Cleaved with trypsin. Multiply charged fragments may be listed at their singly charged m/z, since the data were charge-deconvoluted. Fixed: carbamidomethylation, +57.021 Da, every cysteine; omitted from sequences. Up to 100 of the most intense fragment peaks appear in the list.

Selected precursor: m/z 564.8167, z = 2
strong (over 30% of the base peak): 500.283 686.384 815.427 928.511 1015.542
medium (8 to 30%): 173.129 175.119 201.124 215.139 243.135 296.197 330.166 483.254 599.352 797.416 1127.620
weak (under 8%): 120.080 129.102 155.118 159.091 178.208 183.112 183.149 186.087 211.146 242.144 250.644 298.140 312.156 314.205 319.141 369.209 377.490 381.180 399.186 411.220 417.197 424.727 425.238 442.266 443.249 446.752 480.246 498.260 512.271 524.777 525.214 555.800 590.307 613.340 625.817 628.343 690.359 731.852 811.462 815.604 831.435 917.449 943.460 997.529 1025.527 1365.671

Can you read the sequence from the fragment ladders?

From precursor m/z 564.8167 and charge 2+, the neutral mass comes to 1127.619 Da.

The y-ion series, read from the C-terminus, with a start of 19.018 (water plus a proton):
y1 175.119: +156.101 = R
y? 500.283: +325.164 = a stretch that the mass alone does not identify
y? 599.352: +99.069 = V
y? 686.384: +87.032 = S
y? 815.427: +129.043 = E
y? 928.511: +113.084 = L/I
y? 1015.542: +87.031 = S
Delta (MH+ - last y): 113.08 = L/I

b series read N-terminus first; origin at a proton (1.007):
b2 201.124: +200.117 = perhaps L/I + S, or T + V (order unknown)
b3 314.205: +113.081 = L/I
b4 443.249: +129.044 = E

These singly charged ions give only part of the sequence: LSLESV[325.164 Da]R. L = Leu or Ile.

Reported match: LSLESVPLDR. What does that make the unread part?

325.164 = PLD (calculated 325.164)
Its calculated mass is 1127.619 Da, and the precursor gives 1127.619.

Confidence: almost certain
Annotation: a2 173.129, y1 175.119, b2-18 183.112, int PL-28 183.149, b2 201.124, int PL 211.146, int LE-28 215.139, int LE 243.135, b3-18 296.197, int SLE-18 312.156, b3 314.205, int SLE 330.166, int SLES 417.197, b4-18 425.238, b4 443.249, y4-17 483.254, y4 500.283, b5-18 512.271, y5 599.352, y6 686.384, y7-18 797.416, y7 815.427, y8 928.511, y9-18 997.529, y9 1015.542